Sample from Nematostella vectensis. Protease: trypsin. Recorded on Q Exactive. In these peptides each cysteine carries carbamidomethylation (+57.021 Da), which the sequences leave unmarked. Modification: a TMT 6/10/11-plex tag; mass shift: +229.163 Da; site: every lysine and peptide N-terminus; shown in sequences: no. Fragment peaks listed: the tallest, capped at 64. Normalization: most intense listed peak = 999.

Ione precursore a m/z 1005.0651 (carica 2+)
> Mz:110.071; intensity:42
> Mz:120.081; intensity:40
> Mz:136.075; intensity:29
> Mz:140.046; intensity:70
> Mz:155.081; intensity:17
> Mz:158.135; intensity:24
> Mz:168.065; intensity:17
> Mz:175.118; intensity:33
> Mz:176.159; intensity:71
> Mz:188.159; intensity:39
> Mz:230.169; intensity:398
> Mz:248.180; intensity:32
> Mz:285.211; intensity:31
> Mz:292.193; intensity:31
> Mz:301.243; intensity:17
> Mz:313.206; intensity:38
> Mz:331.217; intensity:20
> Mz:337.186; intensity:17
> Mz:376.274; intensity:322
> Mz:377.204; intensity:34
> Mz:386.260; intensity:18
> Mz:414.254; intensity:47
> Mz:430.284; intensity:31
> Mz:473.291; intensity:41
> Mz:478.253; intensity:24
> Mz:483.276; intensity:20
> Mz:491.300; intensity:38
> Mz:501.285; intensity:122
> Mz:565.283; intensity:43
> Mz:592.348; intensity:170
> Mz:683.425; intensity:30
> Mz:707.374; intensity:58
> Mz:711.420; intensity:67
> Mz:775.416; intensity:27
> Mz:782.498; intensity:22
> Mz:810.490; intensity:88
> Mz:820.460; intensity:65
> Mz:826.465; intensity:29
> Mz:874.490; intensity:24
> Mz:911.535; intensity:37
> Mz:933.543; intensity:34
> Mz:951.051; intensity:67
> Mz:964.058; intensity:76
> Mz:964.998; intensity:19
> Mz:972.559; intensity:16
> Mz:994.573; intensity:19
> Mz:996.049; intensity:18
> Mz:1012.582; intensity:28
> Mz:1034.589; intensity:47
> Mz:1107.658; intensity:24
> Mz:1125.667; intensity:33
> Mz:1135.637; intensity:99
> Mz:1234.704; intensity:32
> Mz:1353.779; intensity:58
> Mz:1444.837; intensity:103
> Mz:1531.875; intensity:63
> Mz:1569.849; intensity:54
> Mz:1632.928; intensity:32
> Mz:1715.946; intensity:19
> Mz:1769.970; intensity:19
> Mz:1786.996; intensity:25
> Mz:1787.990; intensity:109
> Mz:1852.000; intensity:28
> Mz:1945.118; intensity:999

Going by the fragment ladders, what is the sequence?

The precursor ion at m/z 1005.0651 carries charge 2+, so its neutral mass is 2008.116 Da.

y series from the C-terminal end, starting value H2O + H+ (19.018):
y1 376.274: +357.256 = K(+229.16)
y2 491.300: +115.026 = D
y3 592.348: +101.048 = T
y4 707.374: +115.026 = D
y5 820.460: +113.086 = L/I
y6 933.543: +113.083 = L/I
y7 1034.589: +101.046 = T
y8 1135.637: +101.048 = T
y9 1234.704: +99.067 = V
y11 1444.837: +210.133 = a gap, perhaps L/I + P
y12 1531.875: +87.038 = S
y13 1632.928: +101.053 = T
The whole peptide (MH+) lies 376.19 above the last y ion, matching M(+15.99) with the terminal +229.16

b-ion series, N-terminus onward, starting at 1.007 (a proton):
b1 377.204: +376.197 = M(+15.99) with the terminal +229.16
b2 478.253: +101.049 = T
b3 565.283: +87.030 = S
b5 775.416: +210.133 = a gap, perhaps L/I + P
b6 874.490: +99.074 = V

Together the steps give M[Oxidation]TS{210.133}VTTLLDTDK, with each open stretch written as its mass. Mass does not tell L from I, so L stands for either.

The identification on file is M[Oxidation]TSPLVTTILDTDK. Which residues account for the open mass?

PL accounts for the 210.133 gap (calc. 210.137).
The peptide's calculated mass is 2008.117 Da.

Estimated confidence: very strong
Fragment matches:
230.169	tag ion
376.274	y1
377.204	b1
414.254	b2-CH4SO
473.291	y2-H2O
478.253	b2
491.300	y2
501.285	b3-CH4SO
565.283	b3
592.348	y3
707.374	y4
711.420	b5-CH4SO
775.416	b5
810.490	b6-CH4SO
820.460	y5
874.490	b6
911.535	b7-CH4SO
933.543	y6
996.049	p-H2O^2
1012.582	b8-CH4SO
1034.589	y7
1125.667	b9-CH4SO
1135.637	y8
1234.704	y9
1353.779	b11-CH4SO
1444.837	y11
1531.875	y12
1569.849	b13-CH4SO
1632.928	y13